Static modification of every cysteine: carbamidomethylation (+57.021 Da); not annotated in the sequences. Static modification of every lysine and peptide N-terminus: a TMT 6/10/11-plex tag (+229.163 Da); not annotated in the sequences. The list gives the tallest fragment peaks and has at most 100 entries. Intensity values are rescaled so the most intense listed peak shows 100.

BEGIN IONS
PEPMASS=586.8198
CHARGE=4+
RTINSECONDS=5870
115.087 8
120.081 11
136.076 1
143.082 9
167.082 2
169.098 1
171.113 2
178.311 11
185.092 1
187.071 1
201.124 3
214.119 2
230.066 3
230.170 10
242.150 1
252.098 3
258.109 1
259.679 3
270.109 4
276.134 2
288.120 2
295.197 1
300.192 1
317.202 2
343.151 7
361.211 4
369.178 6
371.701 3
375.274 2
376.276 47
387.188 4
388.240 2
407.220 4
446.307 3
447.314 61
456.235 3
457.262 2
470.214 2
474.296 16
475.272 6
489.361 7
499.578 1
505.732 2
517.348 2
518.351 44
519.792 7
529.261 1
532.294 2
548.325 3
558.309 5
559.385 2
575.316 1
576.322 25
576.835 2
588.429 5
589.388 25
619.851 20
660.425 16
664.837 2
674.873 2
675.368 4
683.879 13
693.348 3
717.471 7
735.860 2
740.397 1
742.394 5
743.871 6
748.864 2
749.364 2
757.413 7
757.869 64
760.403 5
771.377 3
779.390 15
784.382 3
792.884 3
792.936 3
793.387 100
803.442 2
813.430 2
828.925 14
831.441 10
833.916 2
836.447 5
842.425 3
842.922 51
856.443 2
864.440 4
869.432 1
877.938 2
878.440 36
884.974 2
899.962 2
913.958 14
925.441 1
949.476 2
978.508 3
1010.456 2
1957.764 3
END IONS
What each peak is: 376.276 y1 +K, 447.314 y2 +A, 518.351 y3 +A, 259.679 y3(2+), 589.388 y4 +A, 295.197 y4(2+), 660.425 y5 +A, 519.792 y9(2+), 619.851 y11(2+) +SL, 683.879 y12(2+) +Q, 757.413 y13(2+) +F, 792.936 y14(2+) +A, 836.447 y15(2+) +S, 884.974 y16(2+) +P, 317.202 b1 +S, 388.240 b2 +A, 475.272 b3 +S, 576.322 b4 +T, 760.403 b6 +PS, 831.441 b7 +A, 978.508 b8 +F, 674.873 y12-H2O(2+), 675.368 y12-NH3(2+), 457.262 b3-H2O, 558.309 b4-H2O, 742.394 b6-H2O, 813.430 b7-H2O, 548.325 a4, 803.442 a7, 115.087 internal AA-CO, 143.082 internal AA, 167.082 internal PS-H2O, 171.113 internal LG, 185.092 internal PS, 201.124 internal SL, 214.119 internal AAA, 242.150 internal AVA, 276.134 internal FQ, 120.081 Imm-F, 230.170 whole tag
Likeliest peptide: SASTPSAFQSLGEAVAAAAK with a sodium ion in place of a proton (+21.982 Da) (unlocalised)
How sure: 90%
Alternatives: -

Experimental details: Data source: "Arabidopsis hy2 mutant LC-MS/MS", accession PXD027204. The sample was taken from Arabidopsis thaliana. Recorded for this sample: strain: Col-4; material: seedlings; genotype: wild type; medium: half-strength Murashige and Skoog, 1% sucrose, agar; fraction: 5. Protein cleavage by trypsin. How were the spectra acquired? On Orbitrap Fusion Lumos, using HCD.